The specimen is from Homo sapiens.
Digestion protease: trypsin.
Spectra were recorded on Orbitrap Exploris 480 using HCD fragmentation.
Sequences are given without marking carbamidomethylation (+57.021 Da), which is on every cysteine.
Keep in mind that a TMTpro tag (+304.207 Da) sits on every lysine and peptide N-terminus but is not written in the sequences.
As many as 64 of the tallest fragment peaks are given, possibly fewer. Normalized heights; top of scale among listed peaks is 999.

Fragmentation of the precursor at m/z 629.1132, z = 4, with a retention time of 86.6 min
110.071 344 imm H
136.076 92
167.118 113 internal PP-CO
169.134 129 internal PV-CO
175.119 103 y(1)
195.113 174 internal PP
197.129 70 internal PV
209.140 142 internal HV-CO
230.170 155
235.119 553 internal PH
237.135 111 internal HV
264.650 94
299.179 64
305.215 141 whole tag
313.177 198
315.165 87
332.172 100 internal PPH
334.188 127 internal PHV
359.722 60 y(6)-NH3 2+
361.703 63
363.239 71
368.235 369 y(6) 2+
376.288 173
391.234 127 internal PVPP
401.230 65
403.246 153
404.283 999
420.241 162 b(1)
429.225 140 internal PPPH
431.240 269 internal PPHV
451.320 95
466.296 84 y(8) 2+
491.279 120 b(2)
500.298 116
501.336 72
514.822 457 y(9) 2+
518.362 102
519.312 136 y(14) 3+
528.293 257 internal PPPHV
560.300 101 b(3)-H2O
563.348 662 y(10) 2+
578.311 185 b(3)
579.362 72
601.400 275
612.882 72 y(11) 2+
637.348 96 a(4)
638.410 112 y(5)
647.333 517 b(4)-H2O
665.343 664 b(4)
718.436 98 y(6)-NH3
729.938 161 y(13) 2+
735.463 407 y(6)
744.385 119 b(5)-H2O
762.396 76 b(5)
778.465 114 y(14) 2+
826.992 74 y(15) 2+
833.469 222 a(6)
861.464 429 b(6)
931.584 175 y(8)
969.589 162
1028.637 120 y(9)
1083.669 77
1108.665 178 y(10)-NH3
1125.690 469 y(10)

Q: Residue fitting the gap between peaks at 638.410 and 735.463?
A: The residue matching the gap of 97.053 is proline (P), residue mass 97.053.

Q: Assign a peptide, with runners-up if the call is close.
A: DASSPVPPPHVPPPVPPLRPR, probability 0.99

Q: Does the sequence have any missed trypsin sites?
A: Missed cleavages: none.

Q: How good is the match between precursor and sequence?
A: Calculated m/z: 629.1133; error: -0.1 ppm.

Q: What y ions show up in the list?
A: y1, y5, y6, y8, y9, y10, y11, y13, y14 and y15.